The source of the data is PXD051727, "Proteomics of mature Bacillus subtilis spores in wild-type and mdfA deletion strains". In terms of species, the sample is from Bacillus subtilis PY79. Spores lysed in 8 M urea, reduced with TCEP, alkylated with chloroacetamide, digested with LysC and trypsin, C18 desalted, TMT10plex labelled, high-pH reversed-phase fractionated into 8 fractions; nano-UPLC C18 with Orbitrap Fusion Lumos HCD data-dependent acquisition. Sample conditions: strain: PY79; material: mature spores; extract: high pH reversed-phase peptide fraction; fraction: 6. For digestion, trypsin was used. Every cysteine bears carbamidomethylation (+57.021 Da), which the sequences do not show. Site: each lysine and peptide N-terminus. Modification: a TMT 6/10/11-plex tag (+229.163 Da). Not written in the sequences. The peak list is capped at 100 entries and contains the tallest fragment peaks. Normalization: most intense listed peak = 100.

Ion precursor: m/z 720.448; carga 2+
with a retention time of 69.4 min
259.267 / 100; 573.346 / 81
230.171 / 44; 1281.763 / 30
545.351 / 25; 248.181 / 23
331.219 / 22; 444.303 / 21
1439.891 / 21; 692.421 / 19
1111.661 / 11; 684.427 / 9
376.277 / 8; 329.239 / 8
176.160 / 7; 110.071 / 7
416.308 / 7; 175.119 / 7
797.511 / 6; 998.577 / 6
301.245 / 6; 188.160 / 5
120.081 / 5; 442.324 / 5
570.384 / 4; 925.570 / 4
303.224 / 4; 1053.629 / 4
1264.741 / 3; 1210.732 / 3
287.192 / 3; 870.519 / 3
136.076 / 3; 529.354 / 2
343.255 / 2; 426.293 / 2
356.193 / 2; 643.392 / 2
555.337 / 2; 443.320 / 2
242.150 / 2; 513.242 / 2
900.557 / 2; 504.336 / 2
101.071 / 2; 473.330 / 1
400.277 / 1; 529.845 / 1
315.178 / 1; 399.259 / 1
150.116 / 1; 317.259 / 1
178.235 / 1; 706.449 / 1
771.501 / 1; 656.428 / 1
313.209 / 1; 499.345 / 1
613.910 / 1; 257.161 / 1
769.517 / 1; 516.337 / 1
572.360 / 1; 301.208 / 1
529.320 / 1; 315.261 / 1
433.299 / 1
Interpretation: VIQNIQQIVR (very likely)
Mods: only the fixed ones
Theoretical neutral mass: 1438.8823 Da
Backbone bonds with an ion: 8 of 9
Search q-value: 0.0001
Source protein: Proline--tRNA ligase (proS, O31755)
Residues: 49-58
Taxon: Bacillus subtilis
Neutral mass: 1438.881 Da
Interpreted peaks: Q immonium 101.071 | y1 175.119 | cleaved tag 230.171 | y2-NH3 257.161 | a1 301.245 | b1 329.239 | b2 442.324 | b3 570.384 | y5 643.392 | a4 656.428 | b4 684.427 | a5 769.517 | b5 797.511 | y7 870.519 | b6 925.570 | y8 998.577 | b7 1053.629 | y9 1111.661 | parent 1439.891